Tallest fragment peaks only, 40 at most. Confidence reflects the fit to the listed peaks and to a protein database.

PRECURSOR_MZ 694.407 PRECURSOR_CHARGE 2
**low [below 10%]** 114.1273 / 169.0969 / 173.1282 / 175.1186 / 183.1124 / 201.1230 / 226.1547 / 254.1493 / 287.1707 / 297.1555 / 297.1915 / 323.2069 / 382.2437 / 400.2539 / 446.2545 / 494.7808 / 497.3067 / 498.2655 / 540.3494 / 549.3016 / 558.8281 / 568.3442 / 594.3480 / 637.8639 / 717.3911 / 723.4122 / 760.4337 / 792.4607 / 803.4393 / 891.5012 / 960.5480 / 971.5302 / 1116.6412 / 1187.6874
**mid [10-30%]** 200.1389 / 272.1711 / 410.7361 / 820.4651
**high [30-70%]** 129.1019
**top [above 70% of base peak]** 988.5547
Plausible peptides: {"LSAKPAPPKPEPR": "99%"}
Formula: C63H106N18O17; Theoretical neutral mass: 1386.7983 Da; Matched intensity: 80%; Bonds covered: 9 of 12; Species: Homo sapiens; Neutral mass: 1386.799 Da
Marked peaks:
* 175.1186 = y1
* 272.1711 = y2
* 498.2655 = y4
* 723.4122 = y6
* 820.4651 = y7
* 410.7361 = y7^2+
* 891.5012 = y8
* 446.2545 = y8^2+
* 988.5547 = y9
* 494.7808 = y9^2+
* 1187.6874 = y11
* 594.3480 = y11^2+
* 637.8639 = y12^2+
* 201.1230 = b2
* 400.2539 = b4
* 497.3067 = b5
* 568.3442 = b6
* 1116.6412 = b11
* 558.8281 = b11^2+
* 803.4393 = y7-NH3
* 971.5302 = y9-NH3
* 183.1124 = b2-H2O
* 254.1493 = b3-H2O
* 382.2437 = b4-H2O
* 173.1282 = a2
* 540.3494 = a6
* 169.0969 = internal-PA
* 200.1389 = internal-AK
* 226.1547 = internal-KP
* 287.1707 = internal-SAK
* 297.1915 = internal-AKP
* 323.2069 = internal-PPK
* 549.3016 = internal-PPKPE

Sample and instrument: Sample: Homo sapiens. The sample: clinical group: histologically normal; time: adult; material: CD8+ T cells; extract: basic reversed-phase peptide fractionation; method: basic reversed-phase fractionation, LTQ Orbitrap Elite; fraction: 22. The sample was digested using trypsin. The experiment used HCD for fragmentation.